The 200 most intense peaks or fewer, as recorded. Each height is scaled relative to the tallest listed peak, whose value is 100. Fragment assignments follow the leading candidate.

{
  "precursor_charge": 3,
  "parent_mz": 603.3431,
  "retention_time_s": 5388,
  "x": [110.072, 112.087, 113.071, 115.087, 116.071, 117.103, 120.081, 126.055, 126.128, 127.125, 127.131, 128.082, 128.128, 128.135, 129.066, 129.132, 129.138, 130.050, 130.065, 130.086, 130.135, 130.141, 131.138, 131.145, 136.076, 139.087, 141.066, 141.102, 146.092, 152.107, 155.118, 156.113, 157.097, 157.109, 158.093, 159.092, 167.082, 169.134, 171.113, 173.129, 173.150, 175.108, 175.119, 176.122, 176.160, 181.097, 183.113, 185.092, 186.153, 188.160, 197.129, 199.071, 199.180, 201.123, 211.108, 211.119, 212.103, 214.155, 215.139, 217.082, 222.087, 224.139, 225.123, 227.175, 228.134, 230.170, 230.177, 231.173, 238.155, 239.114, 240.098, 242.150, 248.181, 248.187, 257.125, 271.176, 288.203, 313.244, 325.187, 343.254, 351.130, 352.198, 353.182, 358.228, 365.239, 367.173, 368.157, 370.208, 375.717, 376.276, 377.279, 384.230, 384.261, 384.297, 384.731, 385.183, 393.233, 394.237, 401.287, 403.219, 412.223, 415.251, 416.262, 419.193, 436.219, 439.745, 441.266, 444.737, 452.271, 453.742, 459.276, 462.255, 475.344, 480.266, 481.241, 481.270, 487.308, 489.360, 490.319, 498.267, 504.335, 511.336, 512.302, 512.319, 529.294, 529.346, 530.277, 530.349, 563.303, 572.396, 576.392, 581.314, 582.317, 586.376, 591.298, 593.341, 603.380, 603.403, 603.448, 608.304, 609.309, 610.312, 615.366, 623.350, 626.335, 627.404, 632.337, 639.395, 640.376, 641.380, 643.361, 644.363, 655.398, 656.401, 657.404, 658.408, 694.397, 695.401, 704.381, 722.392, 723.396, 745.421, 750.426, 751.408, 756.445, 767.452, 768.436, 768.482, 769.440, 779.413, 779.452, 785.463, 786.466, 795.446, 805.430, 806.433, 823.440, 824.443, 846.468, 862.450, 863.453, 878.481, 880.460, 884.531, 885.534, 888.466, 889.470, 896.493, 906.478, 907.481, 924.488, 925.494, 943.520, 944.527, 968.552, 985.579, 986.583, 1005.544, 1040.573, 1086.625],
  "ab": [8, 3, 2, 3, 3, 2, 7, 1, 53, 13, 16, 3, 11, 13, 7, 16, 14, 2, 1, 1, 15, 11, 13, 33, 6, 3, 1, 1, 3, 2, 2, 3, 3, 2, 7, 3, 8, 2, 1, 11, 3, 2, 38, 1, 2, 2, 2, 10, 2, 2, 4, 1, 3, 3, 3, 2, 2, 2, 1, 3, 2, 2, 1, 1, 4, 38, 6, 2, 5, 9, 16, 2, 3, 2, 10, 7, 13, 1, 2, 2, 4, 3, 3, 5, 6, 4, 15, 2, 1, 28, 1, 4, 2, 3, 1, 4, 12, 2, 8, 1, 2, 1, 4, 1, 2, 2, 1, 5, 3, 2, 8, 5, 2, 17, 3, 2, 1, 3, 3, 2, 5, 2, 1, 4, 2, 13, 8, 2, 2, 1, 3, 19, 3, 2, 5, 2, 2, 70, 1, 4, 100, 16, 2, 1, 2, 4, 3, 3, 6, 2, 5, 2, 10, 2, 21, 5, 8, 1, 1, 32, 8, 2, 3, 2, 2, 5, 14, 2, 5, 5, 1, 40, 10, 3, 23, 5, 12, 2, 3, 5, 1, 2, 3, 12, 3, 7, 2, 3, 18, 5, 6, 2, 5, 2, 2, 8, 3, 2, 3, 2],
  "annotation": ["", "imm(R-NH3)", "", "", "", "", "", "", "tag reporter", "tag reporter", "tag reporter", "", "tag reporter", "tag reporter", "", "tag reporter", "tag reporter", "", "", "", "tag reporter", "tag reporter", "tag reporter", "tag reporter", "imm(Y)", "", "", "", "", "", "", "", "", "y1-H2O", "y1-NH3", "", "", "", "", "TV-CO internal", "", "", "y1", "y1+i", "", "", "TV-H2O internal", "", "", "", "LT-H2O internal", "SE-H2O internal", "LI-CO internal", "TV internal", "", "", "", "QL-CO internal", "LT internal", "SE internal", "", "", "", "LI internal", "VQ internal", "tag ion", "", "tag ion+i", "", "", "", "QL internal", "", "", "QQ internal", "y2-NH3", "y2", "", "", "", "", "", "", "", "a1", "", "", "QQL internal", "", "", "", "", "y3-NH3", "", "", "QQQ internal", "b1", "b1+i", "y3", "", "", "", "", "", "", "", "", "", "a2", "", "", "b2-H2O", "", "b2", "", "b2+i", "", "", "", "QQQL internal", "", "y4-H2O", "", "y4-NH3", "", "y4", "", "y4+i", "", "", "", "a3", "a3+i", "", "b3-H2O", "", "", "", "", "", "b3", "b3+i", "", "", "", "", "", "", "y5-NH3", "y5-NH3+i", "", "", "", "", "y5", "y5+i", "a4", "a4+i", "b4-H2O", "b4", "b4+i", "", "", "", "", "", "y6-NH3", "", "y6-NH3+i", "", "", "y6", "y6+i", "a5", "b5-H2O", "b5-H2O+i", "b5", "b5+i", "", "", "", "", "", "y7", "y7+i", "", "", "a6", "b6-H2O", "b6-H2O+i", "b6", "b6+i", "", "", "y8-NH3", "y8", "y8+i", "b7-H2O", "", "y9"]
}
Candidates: {"[+229.1629]-YSELTTVQQQLIR": "99%"}
Modifications: a TMT 6/10/11-plex tag on the N-terminus
Molecular formula: C77[13C]4H135N20[15N]O25
Error: +1.8 ppm
Backbone bonds with an ion: 12 of 12
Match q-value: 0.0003
From protein: Exportin-T (XPOT, O43592)
Residues: 68-80
Protein's organism: Homo sapiens
Measured neutral mass: 1807.007 Da

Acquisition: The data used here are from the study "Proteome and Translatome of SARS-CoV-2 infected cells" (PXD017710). The origin of the sample is Homo sapiens. Sample details: run type: fraction series; material: cells; fraction: 5. Peptides were generated by digestion with trypsin. MS2 spectra: HCD, acquired on Q Exactive HF.